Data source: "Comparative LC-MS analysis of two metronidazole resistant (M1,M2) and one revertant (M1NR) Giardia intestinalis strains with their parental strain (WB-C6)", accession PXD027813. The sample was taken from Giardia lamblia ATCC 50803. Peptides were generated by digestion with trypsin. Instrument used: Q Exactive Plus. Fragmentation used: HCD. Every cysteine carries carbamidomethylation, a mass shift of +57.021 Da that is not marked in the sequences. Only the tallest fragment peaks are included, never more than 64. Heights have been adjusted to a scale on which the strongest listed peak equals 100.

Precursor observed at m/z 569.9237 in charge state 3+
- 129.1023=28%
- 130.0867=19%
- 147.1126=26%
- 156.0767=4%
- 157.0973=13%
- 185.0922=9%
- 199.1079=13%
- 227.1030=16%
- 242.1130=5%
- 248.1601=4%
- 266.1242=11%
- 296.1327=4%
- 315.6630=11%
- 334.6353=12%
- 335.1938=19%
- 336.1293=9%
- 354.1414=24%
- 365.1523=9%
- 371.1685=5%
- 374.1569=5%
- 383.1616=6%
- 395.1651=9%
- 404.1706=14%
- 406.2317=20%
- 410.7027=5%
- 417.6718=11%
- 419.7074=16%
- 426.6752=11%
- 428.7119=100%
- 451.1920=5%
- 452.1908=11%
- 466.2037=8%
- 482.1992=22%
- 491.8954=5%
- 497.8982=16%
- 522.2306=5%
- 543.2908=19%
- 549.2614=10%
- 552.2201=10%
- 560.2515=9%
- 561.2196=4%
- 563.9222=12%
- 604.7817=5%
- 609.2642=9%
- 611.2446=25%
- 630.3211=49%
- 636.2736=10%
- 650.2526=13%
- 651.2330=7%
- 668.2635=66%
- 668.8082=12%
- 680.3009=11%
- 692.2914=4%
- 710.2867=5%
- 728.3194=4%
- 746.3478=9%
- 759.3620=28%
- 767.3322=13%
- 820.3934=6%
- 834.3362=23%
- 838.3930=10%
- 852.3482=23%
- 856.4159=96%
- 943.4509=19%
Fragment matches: {"y1-H2O": 129.1023, "y1-NH3": 130.0867, "y1": 147.1126, "internal PS-CO": 157.0973, "internal PS": 185.0922, "internal PE-CO": 199.1079, "internal PE": 227.1030, "internal GPS": 242.1130, "y2": 248.1601, "internal HQ": 266.1242, "internal SHA": 296.1327, "y6++": 315.6630, "b6++": 334.6353, "y3": 335.1938, "b3-H2O": 336.1293, "b3": 354.1414, "b7-H2O++": 374.1569, "b7++": 383.1616, "internal HQE": 395.1651, "y4": 406.2317, "b8-H2O++": 417.6718, "y8-H2O++": 419.7074, "b8++": 426.6752, "y8++": 428.7119, "internal PESH": 451.1920, "internal HQEG": 452.1908, "b9-H2O++": 466.2037, "b4": 482.1992, "y14+++": 497.8982, "internal PESHA": 522.2306, "y5": 543.2908, "y11++": 549.2614, "p-H2O+++": 563.9222, "y12-H2O++": 604.7817, "internal PESHAS": 609.2642, "b5": 611.2446, "y6": 630.3211, "b6-H2O": 650.2526, "b6-NH3": 651.2330, "b6": 668.2635, "y13-H2O++": 668.8082, "y14++": 746.3478, "y7": 759.3620, "b8-H2O": 834.3362, "b8": 852.3482, "y8": 856.4159, "y9": 943.4509}
First choice: TDHQEGPSPESHASTK
Match confidence: high, 99%
Monoisotopic mass: 1706.7496 Da
Error: -0.2 ppm
Bonds covered: 14 of 15
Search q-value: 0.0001
Species: Giardia intestinalis
Neutral mass: 1706.749 Da